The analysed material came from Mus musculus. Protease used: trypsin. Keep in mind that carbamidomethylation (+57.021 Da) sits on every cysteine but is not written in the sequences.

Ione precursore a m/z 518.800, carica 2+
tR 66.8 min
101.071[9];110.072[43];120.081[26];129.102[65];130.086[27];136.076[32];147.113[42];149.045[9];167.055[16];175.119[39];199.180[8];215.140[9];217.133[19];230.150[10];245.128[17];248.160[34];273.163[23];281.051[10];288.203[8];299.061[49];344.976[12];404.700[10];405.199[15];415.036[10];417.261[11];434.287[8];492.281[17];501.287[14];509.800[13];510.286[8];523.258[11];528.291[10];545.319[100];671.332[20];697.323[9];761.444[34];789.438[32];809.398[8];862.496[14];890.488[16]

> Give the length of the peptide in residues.
Peptide length = 8 residues.

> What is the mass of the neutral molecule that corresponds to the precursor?
Neutral mass = 2 × (m/z − 1.00728) = 1035.585 Da.

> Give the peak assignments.
101.071 Q immonium, 120.081 F immonium, 129.102 y1-18, 130.086 y1-17, 147.113 y1, 217.133 int. PF-28, 230.150 y2-18, 245.128 int. PF, 248.160 y2, 273.163 b4^2, 417.261 b3, 492.281 y4, 509.800 prec-18^2, 510.286 prec-17^2, 528.291 b4-17, 545.319 b4, 761.444 a6, 789.438 b6, 862.496 a7, 890.488 b7

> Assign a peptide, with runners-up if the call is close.
  RIFQPFTK (0.99)

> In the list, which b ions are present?
b3, b4, b6 and b7.

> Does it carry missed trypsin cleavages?
The enzyme failed to cut after R1, giving a count of 1.

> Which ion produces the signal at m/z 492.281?
m/z 492.281, ion y4, the last 4 residues (PFTK), charge 1+.